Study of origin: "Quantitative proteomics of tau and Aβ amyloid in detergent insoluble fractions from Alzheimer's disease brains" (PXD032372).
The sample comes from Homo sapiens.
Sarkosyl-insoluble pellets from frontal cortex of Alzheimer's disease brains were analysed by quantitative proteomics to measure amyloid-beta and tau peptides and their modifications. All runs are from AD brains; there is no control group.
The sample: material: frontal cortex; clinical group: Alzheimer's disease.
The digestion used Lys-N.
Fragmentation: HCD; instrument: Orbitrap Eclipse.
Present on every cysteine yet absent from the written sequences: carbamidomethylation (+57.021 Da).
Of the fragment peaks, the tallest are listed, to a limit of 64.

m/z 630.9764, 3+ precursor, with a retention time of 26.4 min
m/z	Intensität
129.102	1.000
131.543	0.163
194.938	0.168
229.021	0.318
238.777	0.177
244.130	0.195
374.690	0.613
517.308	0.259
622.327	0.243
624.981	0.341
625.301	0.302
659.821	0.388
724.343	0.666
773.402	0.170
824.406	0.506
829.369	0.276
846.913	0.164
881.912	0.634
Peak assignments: 374.690 = y7 2+, 659.821 = y13 2+, 724.343 = y14 2+ +E, 824.406 = y16 2+ +SL, 881.912 = y17 2+ +N[+0.9840], 244.130 = b2 +KN[+0.9840], 773.402 = b7, 624.981 = p-H2O 3+, 625.301 = p-NH3 3+
Proposed sequence: KN[+0.9840]SLETVGTPDSGRGRSE, 0.90
Modified residues: deamidation on N2; Calculated mass: 1889.9079 Da; Precursor error: -0.3 ppm; Share of listed intensity explained: 58%; Backbone bonds with an ion: 6 of 17; Order taken from the database: S3-L4, T6-V7, G8-D11, S12-E18